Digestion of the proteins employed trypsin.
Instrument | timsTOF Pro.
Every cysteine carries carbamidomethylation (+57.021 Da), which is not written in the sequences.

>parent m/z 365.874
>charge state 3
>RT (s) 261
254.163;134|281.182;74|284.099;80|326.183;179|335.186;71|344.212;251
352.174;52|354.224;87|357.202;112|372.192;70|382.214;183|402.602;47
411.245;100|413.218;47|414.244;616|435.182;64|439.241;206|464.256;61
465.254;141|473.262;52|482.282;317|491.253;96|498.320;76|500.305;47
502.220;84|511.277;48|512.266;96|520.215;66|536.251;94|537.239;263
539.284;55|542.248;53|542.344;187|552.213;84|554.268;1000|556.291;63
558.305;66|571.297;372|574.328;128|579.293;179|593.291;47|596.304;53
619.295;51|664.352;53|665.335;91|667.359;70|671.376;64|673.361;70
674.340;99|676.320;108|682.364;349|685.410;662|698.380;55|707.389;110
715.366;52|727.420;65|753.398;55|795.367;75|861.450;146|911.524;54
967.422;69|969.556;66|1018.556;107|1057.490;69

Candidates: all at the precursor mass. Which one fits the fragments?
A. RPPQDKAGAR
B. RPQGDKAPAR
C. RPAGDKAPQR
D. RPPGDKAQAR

Answer: B (RPQGDKAPAR).

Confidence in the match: 99%
Fragment ions: 254.16 -> b2, 326.18 -> y3-NH3, 354.22 -> a3, 382.21 -> b3, 411.25 -> a4, 413.22 -> y8-NH3 2+, 414.24 -> y4, 439.24 -> b4, 536.25 -> b5-H2O, 537.24 -> b5-NH3, 542.34 -> y5, 554.27 -> b5, 664.35 -> b6-H2O, 665.34 -> b6-NH3, 682.36 -> b6, 753.40 -> b7